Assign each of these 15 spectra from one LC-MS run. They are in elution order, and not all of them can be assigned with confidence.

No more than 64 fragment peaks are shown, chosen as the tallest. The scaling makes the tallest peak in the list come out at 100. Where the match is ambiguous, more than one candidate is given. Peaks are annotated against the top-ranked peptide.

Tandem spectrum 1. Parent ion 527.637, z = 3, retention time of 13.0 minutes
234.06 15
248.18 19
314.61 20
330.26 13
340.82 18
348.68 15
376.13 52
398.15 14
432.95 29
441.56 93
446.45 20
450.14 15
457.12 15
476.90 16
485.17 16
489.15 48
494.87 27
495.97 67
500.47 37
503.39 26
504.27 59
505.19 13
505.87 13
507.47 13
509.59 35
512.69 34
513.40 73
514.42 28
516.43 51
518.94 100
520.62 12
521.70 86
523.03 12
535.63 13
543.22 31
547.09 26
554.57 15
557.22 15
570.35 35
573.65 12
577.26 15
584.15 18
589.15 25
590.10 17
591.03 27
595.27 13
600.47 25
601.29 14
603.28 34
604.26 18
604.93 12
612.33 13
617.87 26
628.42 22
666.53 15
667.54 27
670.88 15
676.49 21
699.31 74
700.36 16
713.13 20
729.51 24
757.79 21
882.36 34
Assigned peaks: 376.13: y1 +K(tmt); 513.40: y2 +H; 570.35: y3 +G; 882.36: y6 +PSQ; 441.56: y6^2; 512.69: y8^2 +AA; 612.33: y10^2 +AQ; 557.22: b3 +(tmt)-QAQ; 628.42: b4 +A; 699.31: b5 +A; 603.28: b10^2; 521.70: prec-18^3; 514.42: y2 iso1; 700.36: b5 iso1
Possible peptides:
1. (tmt)-QAQAAPSQGHK(tmt): very strong, 99%
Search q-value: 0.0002 | Protein match: Pleckstrin homology domain-containing family M member 1 (PLEKHM1, Q9Y4G2)

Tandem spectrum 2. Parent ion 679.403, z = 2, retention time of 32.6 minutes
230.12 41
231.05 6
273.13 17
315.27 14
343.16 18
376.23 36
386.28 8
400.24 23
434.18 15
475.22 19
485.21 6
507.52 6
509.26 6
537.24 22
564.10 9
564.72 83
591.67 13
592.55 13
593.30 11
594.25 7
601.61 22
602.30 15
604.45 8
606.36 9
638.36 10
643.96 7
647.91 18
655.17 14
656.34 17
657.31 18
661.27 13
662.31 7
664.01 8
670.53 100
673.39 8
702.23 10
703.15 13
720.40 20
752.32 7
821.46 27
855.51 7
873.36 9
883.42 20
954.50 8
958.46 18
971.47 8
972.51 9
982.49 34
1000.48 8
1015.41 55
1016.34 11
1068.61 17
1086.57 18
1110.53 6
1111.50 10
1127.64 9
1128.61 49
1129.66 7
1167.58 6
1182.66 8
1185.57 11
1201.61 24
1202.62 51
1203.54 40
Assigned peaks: 376.23: y1 +K(tmt); 475.22: y2 +V; 606.36: y3 +M; 720.40: y4 +N; 821.46: y5 +T; 958.46: y6 +H; 1015.41: y7 +G; 343.16: b1 +(tmt)-I; 400.24: b2 +G; 537.24: b3 +H; 638.36: b4 +T; 752.32: b5 +N; 883.42: b6 +M; 982.49: b7 +V; 315.27: a1; 509.26: a3; 855.51: a6; 954.50: a7; 670.53: prec-18^2; 1016.34: y7 iso1
Possible peptides:
1. (tmt)-IGHTNMVK(tmt): very strong, 99%
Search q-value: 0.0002 | Protein match: Ankyrin-1 (ANK1, P16157)

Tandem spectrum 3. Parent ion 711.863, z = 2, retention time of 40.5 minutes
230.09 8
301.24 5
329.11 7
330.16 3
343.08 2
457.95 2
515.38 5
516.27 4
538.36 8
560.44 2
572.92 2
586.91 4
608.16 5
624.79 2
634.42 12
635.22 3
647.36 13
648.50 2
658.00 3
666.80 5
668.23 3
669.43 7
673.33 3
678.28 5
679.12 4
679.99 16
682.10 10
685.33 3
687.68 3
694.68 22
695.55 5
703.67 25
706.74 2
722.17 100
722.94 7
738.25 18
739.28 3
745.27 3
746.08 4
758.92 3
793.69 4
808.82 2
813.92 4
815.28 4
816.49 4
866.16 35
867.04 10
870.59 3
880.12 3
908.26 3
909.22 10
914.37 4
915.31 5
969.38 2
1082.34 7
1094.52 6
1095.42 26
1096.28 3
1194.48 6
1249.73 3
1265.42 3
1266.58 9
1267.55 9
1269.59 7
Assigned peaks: 608.16: y5; 745.27: y6 +H; 908.26: y7 +Y; 1094.52: y8 +W; 329.11: b1 +(tmt)-V; 515.38: b2 +W; 678.28: b3 +Y; 815.28: b4 +H; 914.37: b5 +V; 301.24: a1; 703.67: prec-17^2
Possible peptides:
1. (tmt)-VWYHVC(cam)SSR: strong, 90%
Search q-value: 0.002 | Protein match: ATP-dependent RNA helicase DDX1 (DDX1, Q92499)

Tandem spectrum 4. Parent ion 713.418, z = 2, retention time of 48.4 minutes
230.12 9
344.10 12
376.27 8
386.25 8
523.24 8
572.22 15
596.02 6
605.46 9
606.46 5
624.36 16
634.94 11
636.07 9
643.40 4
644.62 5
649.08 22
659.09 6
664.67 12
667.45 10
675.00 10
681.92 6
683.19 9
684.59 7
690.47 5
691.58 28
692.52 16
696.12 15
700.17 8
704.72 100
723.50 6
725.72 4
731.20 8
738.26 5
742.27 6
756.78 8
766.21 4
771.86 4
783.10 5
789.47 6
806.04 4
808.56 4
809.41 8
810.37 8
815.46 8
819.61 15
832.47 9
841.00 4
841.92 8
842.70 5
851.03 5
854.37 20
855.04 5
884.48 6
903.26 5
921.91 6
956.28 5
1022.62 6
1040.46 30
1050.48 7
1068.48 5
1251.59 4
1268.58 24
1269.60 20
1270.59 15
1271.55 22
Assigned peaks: 376.27: y1 +K(tmt); 523.24: y2 +F; 624.36: y3 +T; 723.50: y4 +V; 854.37: y5 +M; 1040.46: y7 +GE; 386.25: b1 +(tmt)-R; 572.22: b3 +GE; 903.26: b6 +MVT; 1050.48: b7 +F; 704.72: prec-18^2
Possible peptides:
1. (tmt)-RGEMVTFK(tmt): very strong, 99%
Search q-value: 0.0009 | Protein match: Integrin alpha-1 (ITGA1, P56199)

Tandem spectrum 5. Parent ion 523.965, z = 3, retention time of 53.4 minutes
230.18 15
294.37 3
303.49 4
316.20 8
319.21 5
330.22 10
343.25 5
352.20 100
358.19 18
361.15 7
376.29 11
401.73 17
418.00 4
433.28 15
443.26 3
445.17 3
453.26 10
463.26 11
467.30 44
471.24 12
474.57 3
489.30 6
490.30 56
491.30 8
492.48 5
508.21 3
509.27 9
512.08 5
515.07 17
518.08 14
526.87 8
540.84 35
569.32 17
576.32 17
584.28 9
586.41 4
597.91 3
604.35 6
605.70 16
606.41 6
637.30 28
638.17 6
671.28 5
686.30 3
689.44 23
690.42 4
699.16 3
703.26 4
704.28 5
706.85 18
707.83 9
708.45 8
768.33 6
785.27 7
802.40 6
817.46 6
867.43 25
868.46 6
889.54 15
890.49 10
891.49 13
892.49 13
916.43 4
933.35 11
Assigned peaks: 376.29: y1 +K(tmt); 433.28: y2 +G; 490.30: y3 +G; 637.30: y4 +F; 319.21: y4^2; 768.33: y5 +M; 867.43: y6 +V; 352.20: b4^2; 802.40: b5 +V; 401.73: b5^2; 933.35: b6 +M; 467.30: b6^2; 540.84: b7^2 +F; 569.32: b8^2 +G; 597.91: b9^2 +G; 686.30: b4-17; 916.43: b6-17; 358.19: a1 or y1-18; 518.08: prec-18^3; 491.30: y3 iso1; 638.17: y4 iso1; 868.46: y6 iso1
Possible peptides:
1. (tmt)-RTTDVMFGGK(tmt): very strong, 99%
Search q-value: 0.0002 | Protein match: S-adenosylhomocysteine hydrolase-like protein 1 (AHCYL1, O43865)

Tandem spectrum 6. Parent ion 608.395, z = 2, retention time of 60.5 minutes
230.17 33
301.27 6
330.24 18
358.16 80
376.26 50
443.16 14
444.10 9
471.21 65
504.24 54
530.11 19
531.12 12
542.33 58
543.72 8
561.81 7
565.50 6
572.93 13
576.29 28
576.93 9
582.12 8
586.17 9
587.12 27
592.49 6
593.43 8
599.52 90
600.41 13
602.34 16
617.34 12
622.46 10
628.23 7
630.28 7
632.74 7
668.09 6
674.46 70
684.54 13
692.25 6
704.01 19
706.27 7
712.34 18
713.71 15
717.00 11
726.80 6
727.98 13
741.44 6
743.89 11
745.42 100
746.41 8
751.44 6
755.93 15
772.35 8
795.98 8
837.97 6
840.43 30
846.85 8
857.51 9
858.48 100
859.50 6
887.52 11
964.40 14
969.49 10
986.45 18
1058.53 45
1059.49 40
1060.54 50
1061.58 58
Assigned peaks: 376.26: y1 +K(tmt); 504.24: y2 +Q; 617.34: y3 +L; 674.46: y4 +G; 745.42: y5 +A; 858.48: y6 +I; 358.16: b1 +(tmt)-Q; 471.21: b2 +I; 542.33: b3 +A; 712.34: b5 +GL; 840.43: b6 +Q; 330.24: a1; 443.16: a2; 599.52: prec-18^2; 746.41: y5 iso1; 859.50: y6 iso1
Possible peptides:
1. (tmt)-QIAGLQK(tmt): very strong, 99%
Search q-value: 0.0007 | Protein match: PTB domain-containing engulfment adapter protein 1 (GULP1, Q9UBP9)

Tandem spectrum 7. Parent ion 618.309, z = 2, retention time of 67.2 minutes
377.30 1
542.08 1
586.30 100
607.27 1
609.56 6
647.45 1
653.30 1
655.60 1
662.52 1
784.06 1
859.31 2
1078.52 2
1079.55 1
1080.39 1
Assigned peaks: no ion series assigned
Possible peptides:
1. (tmt)-FVMYM(ox)GSR: moderate, 80%
2. (tmt)-FVM(ox)YMGSR: very weak, 5%
Protein match: Laminin subunit alpha-5 (LAMA5, O15230)

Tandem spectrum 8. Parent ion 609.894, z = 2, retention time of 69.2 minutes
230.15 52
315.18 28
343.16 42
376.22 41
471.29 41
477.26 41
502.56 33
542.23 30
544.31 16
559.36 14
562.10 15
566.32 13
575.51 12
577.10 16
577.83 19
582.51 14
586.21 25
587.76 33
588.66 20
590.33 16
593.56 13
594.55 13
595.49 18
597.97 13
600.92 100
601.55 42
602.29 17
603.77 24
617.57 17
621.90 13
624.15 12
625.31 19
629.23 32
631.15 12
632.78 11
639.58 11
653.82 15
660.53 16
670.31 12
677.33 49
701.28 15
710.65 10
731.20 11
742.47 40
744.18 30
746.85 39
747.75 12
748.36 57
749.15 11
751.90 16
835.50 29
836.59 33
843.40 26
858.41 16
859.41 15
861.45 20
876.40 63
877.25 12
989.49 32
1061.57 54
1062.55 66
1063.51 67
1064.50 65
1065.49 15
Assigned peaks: 376.22: y1 +K(tmt); 477.26: y2 +T; 590.33: y3 +L; 677.33: y4 +S; 748.36: y5 +A; 876.40: y6 +Q; 343.16: b1 +(tmt)-L; 471.29: b2 +Q; 542.23: b3 +A; 629.23: b4 +S; 742.47: b5 +L; 843.40: b6 +T; 858.41: y6-18; 315.18: a1; 600.92: prec-18^2; 877.25: y6 iso1
Possible peptides:
1. (tmt)-LQASLTK(tmt): very strong, 99%
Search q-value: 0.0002 | Protein match: Homeobox protein cut-like 1 (CUX1, P39880)

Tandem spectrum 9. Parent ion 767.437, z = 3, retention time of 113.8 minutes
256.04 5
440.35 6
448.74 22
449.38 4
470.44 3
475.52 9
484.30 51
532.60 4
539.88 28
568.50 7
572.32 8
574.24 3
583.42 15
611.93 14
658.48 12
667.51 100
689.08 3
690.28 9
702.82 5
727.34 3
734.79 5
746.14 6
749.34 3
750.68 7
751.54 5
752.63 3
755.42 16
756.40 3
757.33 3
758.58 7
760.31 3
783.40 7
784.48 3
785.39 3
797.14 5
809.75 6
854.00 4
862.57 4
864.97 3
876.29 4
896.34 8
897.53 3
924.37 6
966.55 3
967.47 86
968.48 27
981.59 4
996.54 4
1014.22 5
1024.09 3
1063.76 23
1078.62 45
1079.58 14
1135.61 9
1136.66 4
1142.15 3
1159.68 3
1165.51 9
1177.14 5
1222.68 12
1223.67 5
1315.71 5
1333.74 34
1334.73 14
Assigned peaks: 981.59: y9; 1078.62: y10 +P; 539.88: y10^2; 1165.51: y11 +S; 583.42: y11^2; 1333.74: y13 +PA; 667.51: y13^2; 702.82: y14^2 +A; 864.97: y17^2 +PNL; 572.32: b4; 783.40: b6 +PN; 896.34: b7 +L; 448.74: b7^2; 967.47: b8 +A; 484.30: b8^2; 1135.61: b10 +PA; 568.50: b10^2; 1222.68: b11 +S; 611.93: b11^2; 689.08: b13^2 +PG; 1014.22: b19^2; 1063.76: b20^2 +V; 1315.71: y13-18; 658.48: y13-18^2; 755.42: a6; 784.48: b6 iso1; 897.53: b7 iso1; 968.48: b8 iso1; 1079.58: y10 iso1; 1136.66: b10 iso1; 1223.67: b11 iso1; 1334.73: y13 iso1
Possible peptides:
1. (tmt)-SSPAPNLAPASPGPAQLQLVR: strong, 90%
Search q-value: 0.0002 | Protein match: KN motif and ankyrin repeat domain-containing protein 3 (KANK3, Q6NY19)

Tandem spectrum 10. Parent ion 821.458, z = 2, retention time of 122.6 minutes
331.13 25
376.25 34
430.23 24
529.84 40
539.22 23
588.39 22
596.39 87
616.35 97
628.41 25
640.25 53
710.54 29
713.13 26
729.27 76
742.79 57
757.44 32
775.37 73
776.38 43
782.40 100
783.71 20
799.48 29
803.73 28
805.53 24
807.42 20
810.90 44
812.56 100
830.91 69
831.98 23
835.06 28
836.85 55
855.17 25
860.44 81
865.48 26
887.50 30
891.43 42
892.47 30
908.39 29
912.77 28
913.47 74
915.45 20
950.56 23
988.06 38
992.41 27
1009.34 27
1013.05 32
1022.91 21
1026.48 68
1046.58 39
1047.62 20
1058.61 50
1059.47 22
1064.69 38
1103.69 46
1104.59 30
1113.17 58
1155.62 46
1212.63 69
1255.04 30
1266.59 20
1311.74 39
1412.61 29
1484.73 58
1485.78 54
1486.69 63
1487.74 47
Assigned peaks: 376.25: y1 +K(tmt); 539.22: y2 +Y; 596.39: y3 +G; 782.40: y4 +W; 913.47: y5 +M; 1026.48: y6 +I; 1155.62: y7 +E; 1212.63: y8 +G; 1311.74: y9 +V; 331.13: b1 +(tmt)-T; 430.23: b2 +V; 616.35: b4 +GE; 860.44: b6 +IM; 1046.58: b7 +W; 1103.69: b8 +G; 1266.59: b9 +Y; 588.39: a4; 812.56: prec-18^2; 1047.62: b7 iso1; 1104.59: b8 iso1
Possible peptides:
1. (tmt)-TVGEIMWGYK(tmt): very strong, 99%
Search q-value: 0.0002 | Protein match: Scavenger receptor class B member 1 (SCARB1, Q8WTV0)

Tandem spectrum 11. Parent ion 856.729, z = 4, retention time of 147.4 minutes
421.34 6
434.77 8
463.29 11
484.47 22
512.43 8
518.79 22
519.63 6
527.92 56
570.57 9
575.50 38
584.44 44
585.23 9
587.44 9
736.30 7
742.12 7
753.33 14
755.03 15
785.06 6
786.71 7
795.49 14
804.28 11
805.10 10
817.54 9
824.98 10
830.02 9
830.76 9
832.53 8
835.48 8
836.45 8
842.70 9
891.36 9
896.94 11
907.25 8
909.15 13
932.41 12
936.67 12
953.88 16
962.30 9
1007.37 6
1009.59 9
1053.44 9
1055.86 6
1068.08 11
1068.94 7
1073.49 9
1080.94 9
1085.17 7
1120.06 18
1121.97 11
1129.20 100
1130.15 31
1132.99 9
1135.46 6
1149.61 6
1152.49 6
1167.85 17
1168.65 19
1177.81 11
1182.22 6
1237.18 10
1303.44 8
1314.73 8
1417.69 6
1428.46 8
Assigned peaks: 463.29: y2 +SK(tmt); 736.30: y4 +C(cam)L; 835.48: y5 +V; 936.67: y6 +T; 1073.49: y7 +H; 795.49: y13^2; 1080.94: y18^2; 1129.20: y19^2 +P; 753.33: y19^3; 587.44: b1 +(tmt)-K(tmt); 434.77: b4^2 +PAL; 484.47: b5^2 +V; 527.92: b6^2 +S; 1167.85: b7 +I; 584.44: b7^2; 755.03: b10^2 +PED; 953.88: b14^2; 1053.44: b16^2 +EA; 817.54: y5-18; 575.50: b7-18^2; 909.15: y15^2 or b13-18^2
Possible peptides:
1. (tmt)-K(tmt)PALVSIPEDVVQAEAGGMHTVC(cam)LSK(tmt): very strong, 99%
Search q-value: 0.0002 | Protein match: Regulator of chromosome condensation (RCC1, P18754)

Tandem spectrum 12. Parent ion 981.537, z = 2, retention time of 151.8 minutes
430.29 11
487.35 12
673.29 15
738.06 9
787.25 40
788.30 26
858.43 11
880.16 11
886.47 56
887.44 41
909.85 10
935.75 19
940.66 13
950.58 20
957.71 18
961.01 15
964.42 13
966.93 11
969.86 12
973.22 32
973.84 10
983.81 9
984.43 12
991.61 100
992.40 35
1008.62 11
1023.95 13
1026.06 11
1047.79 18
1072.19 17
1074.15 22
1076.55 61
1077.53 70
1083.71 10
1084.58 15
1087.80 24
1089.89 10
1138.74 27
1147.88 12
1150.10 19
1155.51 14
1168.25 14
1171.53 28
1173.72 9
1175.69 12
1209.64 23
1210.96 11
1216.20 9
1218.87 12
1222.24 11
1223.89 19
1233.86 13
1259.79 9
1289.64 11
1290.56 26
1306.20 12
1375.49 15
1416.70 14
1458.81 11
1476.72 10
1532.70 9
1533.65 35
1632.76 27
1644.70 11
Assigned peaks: 1076.55: y10; 1175.69: y11 +V; 1289.64: y12 +N; 1532.70: y14 +GW; 430.29: b2 +(tmt)-TV; 487.35: b3 +G; 673.29: b4 +W; 787.25: b5 +N; 886.47: b6 +V; 1458.81: y13-17; 858.43: a6; 788.30: b5 iso1; 887.44: b6 iso1
Possible peptides:
1. (tmt)-TVGWNVPVGYLVESGR: strong, 90%
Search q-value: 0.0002 | Protein match: Melanotransferrin (MELTF, P08582)

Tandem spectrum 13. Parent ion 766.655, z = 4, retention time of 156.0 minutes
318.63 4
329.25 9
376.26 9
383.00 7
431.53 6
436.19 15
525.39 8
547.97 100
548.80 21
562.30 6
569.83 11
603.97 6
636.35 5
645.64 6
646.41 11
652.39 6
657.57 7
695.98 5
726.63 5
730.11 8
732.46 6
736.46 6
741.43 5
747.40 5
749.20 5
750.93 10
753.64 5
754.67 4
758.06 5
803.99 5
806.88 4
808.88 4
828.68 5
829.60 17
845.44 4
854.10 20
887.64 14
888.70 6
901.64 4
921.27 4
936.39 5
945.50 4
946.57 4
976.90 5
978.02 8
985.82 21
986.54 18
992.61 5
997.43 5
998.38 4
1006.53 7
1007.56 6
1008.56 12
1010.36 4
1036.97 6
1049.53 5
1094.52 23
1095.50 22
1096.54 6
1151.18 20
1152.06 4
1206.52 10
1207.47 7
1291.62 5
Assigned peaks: 997.43: y9; 1094.52: y10 +P; 547.97: y10^2; 730.11: y14^2; 329.25: b1 +(tmt)-V; 636.35: b4 +PPL; 992.61: b7 +QPM; 1049.53: b8 +G; 887.64: b15^2; 985.82: b17^2 +PV
Possible peptides:
1. (tmt)-VPPLQPMGPTC(cam)PTPAPVPPPEAPSPFR: strong, 90%
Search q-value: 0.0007 | Protein match: Proline-, glutamic acid- and leucine-rich protein 1 (PELP1, Q8IZL8)

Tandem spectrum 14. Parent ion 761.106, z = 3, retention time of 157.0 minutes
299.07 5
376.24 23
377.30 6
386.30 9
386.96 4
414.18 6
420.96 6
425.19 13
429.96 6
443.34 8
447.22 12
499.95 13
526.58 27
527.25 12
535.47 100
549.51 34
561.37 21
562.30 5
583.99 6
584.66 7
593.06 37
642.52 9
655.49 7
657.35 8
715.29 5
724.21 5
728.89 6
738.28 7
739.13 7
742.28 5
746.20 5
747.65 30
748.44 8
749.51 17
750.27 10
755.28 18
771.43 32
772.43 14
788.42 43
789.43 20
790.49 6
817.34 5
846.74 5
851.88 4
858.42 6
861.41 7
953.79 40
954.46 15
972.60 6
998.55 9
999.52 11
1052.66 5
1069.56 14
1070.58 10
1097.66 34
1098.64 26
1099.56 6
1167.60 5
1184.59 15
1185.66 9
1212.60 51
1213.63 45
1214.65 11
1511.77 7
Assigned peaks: 376.24: y1 +K(tmt); 447.22: y2 +A; 561.37: y3 +N; 771.43: y5 +PI; 386.30: y5^2; 858.42: y6 +S; 429.96: y6^2; 972.60: y7 +N; 1069.56: y8 +P; 535.47: y8^2; 1184.59: y9 +D; 593.06: y9^2; 642.52: y10^2 +V; 747.65: y12^2 +PL; 788.42: b5; 998.55: b7 +PL; 499.95: b7^2; 1097.66: b8 +V; 549.51: b8^2; 1212.60: b9 +D; 655.49: b10^2 +P; 953.79: b16^2; 954.46: y7-18; 1167.60: y9-17; 851.88: b14-18^2; 443.34: a2 or b6^2; 755.28: prec-18^3; 377.30: y1 iso1; 562.30: y3 iso1; 772.43: y5 iso1; 789.43: b5 iso1; 1070.58: y8 iso1; 1098.64: b8 iso1; 1185.66: y9 iso1; 1213.63: b9 iso1
Possible peptides:
1. (tmt)-LQSVMPLVDPNSPINAK(tmt): very strong, 99%
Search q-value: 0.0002 | Protein match: Protein furry homolog (FRY, Q5TBA9)

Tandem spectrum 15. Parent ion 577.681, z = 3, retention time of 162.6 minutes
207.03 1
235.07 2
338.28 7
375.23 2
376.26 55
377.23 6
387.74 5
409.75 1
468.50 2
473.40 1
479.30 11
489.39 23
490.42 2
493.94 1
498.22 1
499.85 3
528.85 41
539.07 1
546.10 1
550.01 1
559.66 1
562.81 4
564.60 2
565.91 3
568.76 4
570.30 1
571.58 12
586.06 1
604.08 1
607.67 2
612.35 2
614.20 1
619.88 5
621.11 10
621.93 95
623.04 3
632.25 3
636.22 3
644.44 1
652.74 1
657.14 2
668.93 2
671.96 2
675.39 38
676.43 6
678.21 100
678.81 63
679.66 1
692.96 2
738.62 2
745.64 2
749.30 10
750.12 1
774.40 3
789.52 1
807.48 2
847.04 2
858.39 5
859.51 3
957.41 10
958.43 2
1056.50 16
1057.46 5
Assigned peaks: 376.26: y1 +K(tmt); 489.39: y2 +L; 675.39: y3 +W; 338.28: y3^2; 774.40: y4 +V; 387.74: y4^2; 632.25: b4; 858.39: b6 +PE; 957.41: b7 +V; 479.30: b7^2; 1056.50: b8 +V; 528.85: b8^2; 621.93: b9^2 +W; 678.21: b10^2 +L; 571.58: prec-18^3; 377.23: y1 iso1; 490.42: y2 iso1; 676.43: y3 iso1; 859.51: b6 iso1; 958.43: b7 iso1; 1057.46: b8 iso1
Possible peptides:
1. (tmt)-AFPSPEVVWLK(tmt): very strong, 99%
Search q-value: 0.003 | Protein match: Vascular endothelial growth factor receptor 1 (FLT1, P17948)

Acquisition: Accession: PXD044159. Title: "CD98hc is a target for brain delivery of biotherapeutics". Sample source (organism): Homo sapiens. The protease here was trypsin. Instrument used: Orbitrap Fusion. Fragmentation used: CID. Fragment masses are of low resolution, good to about 0.5 m/z.